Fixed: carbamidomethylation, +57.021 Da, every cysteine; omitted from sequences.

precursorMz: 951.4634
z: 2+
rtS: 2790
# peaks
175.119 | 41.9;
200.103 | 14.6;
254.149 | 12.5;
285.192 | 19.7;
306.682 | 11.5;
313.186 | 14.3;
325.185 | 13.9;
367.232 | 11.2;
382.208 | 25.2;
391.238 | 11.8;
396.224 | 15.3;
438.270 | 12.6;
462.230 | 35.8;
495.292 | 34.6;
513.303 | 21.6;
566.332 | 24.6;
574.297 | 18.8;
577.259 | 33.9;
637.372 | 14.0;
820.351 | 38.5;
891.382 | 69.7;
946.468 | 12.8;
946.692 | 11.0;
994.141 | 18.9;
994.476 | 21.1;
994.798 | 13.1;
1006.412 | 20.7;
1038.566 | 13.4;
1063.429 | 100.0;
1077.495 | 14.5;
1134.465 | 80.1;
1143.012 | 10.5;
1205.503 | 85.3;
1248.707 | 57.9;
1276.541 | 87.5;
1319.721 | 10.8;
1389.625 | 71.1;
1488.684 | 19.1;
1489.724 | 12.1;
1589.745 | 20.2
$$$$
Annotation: y1 (175.119); y4 (462.230); y5 (577.259); y8 (820.351); y9 (891.382); y10 (1006.412); y11 (1063.429); y12 (1134.465); y13 (1205.503); y14 (1276.541); y15 (1389.625); y16 (1488.684); y17 (1589.745); b3 (200.103); b4 (313.186); b6 (513.303); b5-H2O (396.224); b6-H2O (495.292); a4 (285.192)
Plausible peptides:
* AAGITVLAAAGDAGADDATDR | very high, 99%
Modifications: none
Monoisotopic mass: 1900.9126 Da
Precursor mass error: -0.2 ppm
Explained intensity: 70%
Bond coverage: 14 of 20
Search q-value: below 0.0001
Protein: Serine-Carboxyl Peptidase (FRAAL0791, Q0RSK2)
Organism: Frankia alni
Order not shown by the fragments: A1-G3, G14-D16, A18-D20

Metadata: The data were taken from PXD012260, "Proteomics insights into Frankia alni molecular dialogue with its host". This sample is of Frankia alni ACN14a origin. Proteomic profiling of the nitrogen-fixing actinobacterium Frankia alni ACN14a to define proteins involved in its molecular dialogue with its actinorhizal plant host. Recorded for this sample: strain: ACN14a. Protease used: trypsin. What were the spectra measured on? Q Exactive.